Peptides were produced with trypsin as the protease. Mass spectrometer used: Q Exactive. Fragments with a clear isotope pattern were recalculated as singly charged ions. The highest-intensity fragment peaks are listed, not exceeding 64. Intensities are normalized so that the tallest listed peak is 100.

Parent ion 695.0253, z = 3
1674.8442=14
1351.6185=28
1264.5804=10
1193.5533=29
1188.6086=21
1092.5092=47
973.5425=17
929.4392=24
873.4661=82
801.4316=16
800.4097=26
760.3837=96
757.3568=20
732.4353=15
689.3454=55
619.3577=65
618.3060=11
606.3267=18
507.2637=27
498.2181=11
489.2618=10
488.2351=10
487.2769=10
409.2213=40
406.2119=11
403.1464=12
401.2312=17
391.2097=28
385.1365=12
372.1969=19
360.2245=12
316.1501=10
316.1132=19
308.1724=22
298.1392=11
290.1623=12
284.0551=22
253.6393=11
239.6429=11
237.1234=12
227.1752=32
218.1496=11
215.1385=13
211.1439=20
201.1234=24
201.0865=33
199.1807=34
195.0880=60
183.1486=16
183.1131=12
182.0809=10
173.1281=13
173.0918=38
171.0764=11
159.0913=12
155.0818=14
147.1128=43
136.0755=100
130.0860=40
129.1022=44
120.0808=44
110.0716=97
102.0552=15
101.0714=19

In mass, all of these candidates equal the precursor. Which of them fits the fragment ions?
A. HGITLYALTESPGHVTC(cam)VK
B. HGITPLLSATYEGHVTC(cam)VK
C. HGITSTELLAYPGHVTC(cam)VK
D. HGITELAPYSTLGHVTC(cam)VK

B: HGITPLLSATYEGHVTC(cam)VK. Count of matched b and y ions: 10 for A, 18 for B, 10 for C and 10 for D.

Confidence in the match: 99%
Peak assignments:
102.0552,immonium E
110.0716,immonium H
129.1022,y1-18
130.0860,y1-17
136.0755,immonium Y
147.1128,y1
155.0818,int(AT-18)
173.0918,int(AT)
173.1281,int(LS-28)
183.1131,int(LS-18)
183.1486,int(PL-28)
195.0880,b2
199.1807,int(LL-28)
201.1234,int(LS)
211.1439,int(PL)
215.1385,int(IT)
227.1752,int(LL)
253.6393,b5(2+)
290.1623,b3-18
308.1724,b3
372.1969,y6(2+)
391.2097,b4-18
401.2312,b8-18(2+)
406.2119,y3
409.2213,b4
487.2769,b10-18(2+)
507.2637,y4
606.3267,y5
619.3577,b6
689.3454,precursor-17(3+)
732.4353,b7
800.4097,y7
929.4392,y8
973.5425,b10-18
1092.5092,y9
1193.5533,y10
1264.5804,y11
1351.6185,y12
1674.8442,y15